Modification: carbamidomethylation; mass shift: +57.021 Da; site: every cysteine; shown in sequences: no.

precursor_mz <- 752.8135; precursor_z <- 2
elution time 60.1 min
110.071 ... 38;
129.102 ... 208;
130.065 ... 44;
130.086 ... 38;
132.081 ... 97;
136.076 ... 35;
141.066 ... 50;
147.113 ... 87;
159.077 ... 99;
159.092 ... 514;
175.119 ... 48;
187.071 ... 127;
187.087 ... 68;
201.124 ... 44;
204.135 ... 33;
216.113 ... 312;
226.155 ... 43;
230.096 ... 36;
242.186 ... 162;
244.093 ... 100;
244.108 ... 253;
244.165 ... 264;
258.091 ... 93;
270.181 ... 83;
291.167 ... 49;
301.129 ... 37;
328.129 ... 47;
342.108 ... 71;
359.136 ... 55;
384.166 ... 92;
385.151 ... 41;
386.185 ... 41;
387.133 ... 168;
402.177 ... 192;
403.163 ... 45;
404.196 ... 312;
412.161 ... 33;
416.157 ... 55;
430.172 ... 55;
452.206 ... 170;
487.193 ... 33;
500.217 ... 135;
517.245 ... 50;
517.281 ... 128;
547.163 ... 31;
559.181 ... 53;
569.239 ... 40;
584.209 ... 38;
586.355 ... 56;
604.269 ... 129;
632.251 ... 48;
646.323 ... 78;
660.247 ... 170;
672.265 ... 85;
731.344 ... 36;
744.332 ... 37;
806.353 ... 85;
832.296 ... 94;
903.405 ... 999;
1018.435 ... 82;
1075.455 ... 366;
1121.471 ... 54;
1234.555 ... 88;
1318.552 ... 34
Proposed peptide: GEGWGDPCELCPK
Estimated confidence: very high
Elemental formula: C63H93N17O22S2 | Calculated mass: 1503.6123 Da | Precursor error: +0.1 ppm | From protein: Fibrillin-2 (FBN2, P35556) | Location: 2133-2145 | Protein's organism: Homo sapiens
Ion assignments:
m/z 903.41: y7
m/z 159.09: Imm-W
m/z 1075.46: y9
m/z 216.11: internal-GW-CO
m/z 404.20: y3
m/z 244.17: y2
m/z 244.11: internal-GW
m/z 129.10: y1-H2O
m/z 402.18: a4
m/z 660.25: internal-PCELC
m/z 452.21: y7++
m/z 387.13: internal-PCE
m/z 500.22: internal-PCEL
m/z 517.28: y4
m/z 187.07: b2
m/z 244.09: b3
m/z 159.08: a2
m/z 258.09: internal-PC
m/z 147.11: y1
m/z 806.35: y6
m/z 1018.44: y8
m/z 646.32: y5
m/z 416.16: internal-GWGD
m/z 359.14: internal-WGD
m/z 430.17: b4
m/z 403.16: internal-CEL
m/z 226.16: y2-H2O
m/z 386.19: y3-H2O
m/z 385.15: internal-CEL-H2O
m/z 130.09: y1-NH3
m/z 584.21: b6-H2O
m/z 301.13: internal-GWG
m/z 230.10: internal-PC-CO
m/z 1318.55: y11
m/z 487.19: b5
m/z 412.16: b4-H2O

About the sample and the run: The sample comes from Homo sapiens. Experimental condition: clinical group: histologically normal; time: fetal; material: placenta; extract: basic reversed-phase peptide fractionation; method: basic reversed-phase fractionation, LTQ Orbitrap Elite; fraction: 23. Fragmentation used: HCD.